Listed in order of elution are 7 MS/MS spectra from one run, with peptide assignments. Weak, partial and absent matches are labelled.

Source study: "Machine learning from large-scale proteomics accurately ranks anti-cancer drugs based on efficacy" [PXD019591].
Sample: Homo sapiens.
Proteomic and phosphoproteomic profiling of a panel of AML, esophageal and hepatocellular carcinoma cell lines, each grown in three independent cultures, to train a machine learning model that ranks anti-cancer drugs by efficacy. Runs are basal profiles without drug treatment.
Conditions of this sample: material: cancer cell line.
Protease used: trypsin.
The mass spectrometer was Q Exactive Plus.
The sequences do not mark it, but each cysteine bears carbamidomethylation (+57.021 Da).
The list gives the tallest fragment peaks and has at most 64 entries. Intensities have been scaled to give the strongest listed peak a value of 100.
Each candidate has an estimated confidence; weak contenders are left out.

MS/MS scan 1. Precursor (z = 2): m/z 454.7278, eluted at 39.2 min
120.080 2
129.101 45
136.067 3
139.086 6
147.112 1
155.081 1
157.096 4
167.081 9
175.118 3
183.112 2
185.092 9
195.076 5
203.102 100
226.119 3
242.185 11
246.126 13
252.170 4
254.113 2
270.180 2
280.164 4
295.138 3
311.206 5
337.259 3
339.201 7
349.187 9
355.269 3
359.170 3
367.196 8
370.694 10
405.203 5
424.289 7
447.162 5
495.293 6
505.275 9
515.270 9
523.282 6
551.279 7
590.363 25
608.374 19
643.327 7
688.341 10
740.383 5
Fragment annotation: -
Top candidate: not identified

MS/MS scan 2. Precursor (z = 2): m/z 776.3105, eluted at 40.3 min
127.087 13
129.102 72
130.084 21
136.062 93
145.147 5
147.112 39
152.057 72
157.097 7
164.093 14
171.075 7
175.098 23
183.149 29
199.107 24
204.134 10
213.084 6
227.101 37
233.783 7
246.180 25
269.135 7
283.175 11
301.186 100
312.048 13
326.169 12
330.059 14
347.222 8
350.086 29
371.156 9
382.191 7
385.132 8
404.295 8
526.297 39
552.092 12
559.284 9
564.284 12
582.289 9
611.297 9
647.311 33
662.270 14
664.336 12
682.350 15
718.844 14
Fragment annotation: -
Top candidate: unidentified

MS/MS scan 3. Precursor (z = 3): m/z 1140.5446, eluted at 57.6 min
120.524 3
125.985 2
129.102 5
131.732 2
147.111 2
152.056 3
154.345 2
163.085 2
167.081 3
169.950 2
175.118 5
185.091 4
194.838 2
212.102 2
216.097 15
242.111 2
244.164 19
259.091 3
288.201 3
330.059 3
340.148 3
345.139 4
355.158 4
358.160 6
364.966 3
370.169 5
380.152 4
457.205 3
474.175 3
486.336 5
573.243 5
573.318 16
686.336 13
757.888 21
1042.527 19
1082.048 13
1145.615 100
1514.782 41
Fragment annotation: 175.118 is y1 +R, 288.201 is y2 +L, 486.336 is y4 +VV, 1145.615 is y11, 573.318 is y11^2, 1514.782 is y15, 757.888 is y15^2, 216.097 is b2 +SQ, 345.139 is b3 +E, 474.175 is b4 +E, 573.243 is b5 +V, 686.336 is b6 +L, 1082.048 is y23-98^2, 167.081 is int. PS-18, 185.091 is int. PS, 212.102 is int. PGG, 242.111 is int. PSG, 259.091 is int. EE, 340.148 is int. EEV-18, 358.160 is int. EEV, 370.169 is int. PSGQ
Top candidate: SQEEVLPSSTTPS(+79.97)PGGALSPSGQPSSSATEVVLR (45%); or SQEEVLPSSTTPSPGGALS(+79.97)PSGQPSSSATEVVLR (20%); or SQEEVLPSSTT(+79.97)PSPGGALSPSGQPSSSATEVVLR (10%); or SQEEVLPSS(+79.97)TTPSPGGALSPSGQPSSSATEVVLR (5%); or another sequence or form (20%)

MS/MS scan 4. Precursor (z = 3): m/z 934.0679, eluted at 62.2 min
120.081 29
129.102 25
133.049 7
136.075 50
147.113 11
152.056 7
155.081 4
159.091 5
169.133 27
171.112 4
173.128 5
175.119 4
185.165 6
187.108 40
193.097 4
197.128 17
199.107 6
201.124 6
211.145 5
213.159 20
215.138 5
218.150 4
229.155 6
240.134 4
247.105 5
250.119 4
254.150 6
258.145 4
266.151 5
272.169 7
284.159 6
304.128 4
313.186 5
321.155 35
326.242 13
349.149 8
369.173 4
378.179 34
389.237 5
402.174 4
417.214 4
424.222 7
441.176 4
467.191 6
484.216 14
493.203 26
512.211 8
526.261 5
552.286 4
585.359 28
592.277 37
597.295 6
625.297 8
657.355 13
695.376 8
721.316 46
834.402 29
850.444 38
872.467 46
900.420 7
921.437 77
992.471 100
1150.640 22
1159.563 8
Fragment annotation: 147.113 is y1 +K, 218.150 is y2 +A, 378.179 is y3 +C, 493.203 is y4 +D, 247.105 is y4^2, 592.277 is y5 +V, 721.316 is y6 +E, 834.402 is y7 +L, 921.437 is y8 +S, 992.471 is y9 +A, 349.149 is b4, 512.211 is b5 +Y, 625.297 is b6 +L, 129.102 is y1-18, 201.124 is y2-17, 321.155 is a4, 484.216 is a5, 171.112 is int. VA, 197.128 is int. TL-18, 215.138 is int. TL, 240.134 is int. VAS-18, 258.145 is int. VAS, 441.176 is int. GGYY, 136.075 is imm. Y
Top candidate: AGGYYLEEDTLSEGS(+79.97)GVASLEVDCAK (40%); or AGGYYLEEDTLS(+79.97)EGSGVASLEVDCAK (35%); or AGGYYLEEDT(+79.97)LSEGSGVASLEVDCAK (10%)
Species: Homo sapiens

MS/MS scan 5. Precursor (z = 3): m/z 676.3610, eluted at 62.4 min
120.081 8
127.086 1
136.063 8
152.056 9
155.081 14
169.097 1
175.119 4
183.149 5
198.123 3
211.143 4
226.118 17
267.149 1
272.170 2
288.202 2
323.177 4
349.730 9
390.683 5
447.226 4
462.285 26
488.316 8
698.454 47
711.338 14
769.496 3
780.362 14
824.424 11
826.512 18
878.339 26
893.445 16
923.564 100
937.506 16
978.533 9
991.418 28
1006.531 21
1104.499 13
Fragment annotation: 175.119 is y1 +R, 288.202 is y2 +L, 488.316 is y4 +LS, 698.454 is y6 +PI, 349.730 is y6^2, 769.496 is y7 +A, 826.512 is y8 +G, 923.564 is y9 +P, 462.285 is y9^2, 878.339 is b8, 991.418 is b9 +L, 1104.499 is b10 +L, 780.362 is b8-98, 390.683 is b8-98^2, 893.445 is b9-98, 447.226 is b9-98^2, 1006.531 is b10-98, 127.086 is int. PG-28, 155.081 is int. PG, 169.097 is int. AP, 183.149 is int. LP-28, 211.143 is int. LP, 226.118 is int. PGA
Top candidate: S(+79.97)PRPTGSDLLPGAPILSLR (85%); or SPRPTGS(+79.97)DLLPGAPILSLR (5%); or SPRPT(+79.97)GSDLLPGAPILSLR (5%)
Modifications: phosphorylation on S1
Error: -0.0 ppm
Bond coverage: 9 of 18
Species: Homo sapiens

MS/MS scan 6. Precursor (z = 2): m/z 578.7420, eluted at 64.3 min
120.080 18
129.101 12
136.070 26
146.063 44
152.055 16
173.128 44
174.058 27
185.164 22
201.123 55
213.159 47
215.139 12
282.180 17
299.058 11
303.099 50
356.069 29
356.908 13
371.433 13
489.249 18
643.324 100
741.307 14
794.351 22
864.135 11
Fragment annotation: 741.307 is y6, 174.058 is b1 +(+42.01)-M, 303.099 is b2 +E, 129.101 is y1-18, 489.249 is y4-98, 643.324 is y6-98, 146.063 is a1
Top candidate: (+42.01)-MEIPGS(+79.97)LCK (85%); or another sequence or form (15%)
Modifications: acetylation on the N-terminus and phosphorylation on S6
Error: -0.9 ppm
Bond coverage: 3 of 8
Species: Homo sapiens

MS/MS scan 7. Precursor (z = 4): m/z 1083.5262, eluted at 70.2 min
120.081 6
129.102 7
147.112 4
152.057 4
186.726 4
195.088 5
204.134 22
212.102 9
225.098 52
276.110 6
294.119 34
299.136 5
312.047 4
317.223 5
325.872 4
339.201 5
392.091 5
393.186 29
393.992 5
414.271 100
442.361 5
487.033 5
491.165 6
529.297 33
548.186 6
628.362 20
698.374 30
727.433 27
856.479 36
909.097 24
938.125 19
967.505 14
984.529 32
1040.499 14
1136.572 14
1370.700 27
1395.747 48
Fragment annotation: 147.112 is y1 +K, 204.134 is y2 +G, 317.223 is y3 +L, 414.271 is y4 +P, 529.297 is y5 +D, 628.362 is y6 +V, 727.433 is y7 +V, 856.479 is y8 +E, 984.529 is y9 +Q, 1395.747 is y13, 698.374 is y13^2, 225.098 is b2 +SH, 392.091 is b3 +S(+79.97), 491.165 is b4 +V, 548.186 is b5 +G, 129.102 is y1-18, 967.505 is y9-17, 294.119 is b3-98, 393.186 is b4-98, 195.088 is int. HG, 212.102 is int. PN, 299.136 is int. PNS, 339.201 is int. PLQ, 120.081 is imm. F
Top candidate: SHS(+79.97)VGGPLQNIDFTQRPFHGIS(+79.97)TVSLPNSLQEVVDPLGK (35%); or SHS(+79.97)VGGPLQNIDFTQRPFHGISTVS(+79.97)LPNSLQEVVDPLGK (20%); or SHS(+79.97)VGGPLQNIDFTQRPFHGIST(+79.97)VSLPNSLQEVVDPLGK (15%); or SHS(+79.97)VGGPLQNIDFT(+79.97)QRPFHGISTVSLPNSLQEVVDPLGK (15%); or another sequence or form (15%)
Species: Homo sapiens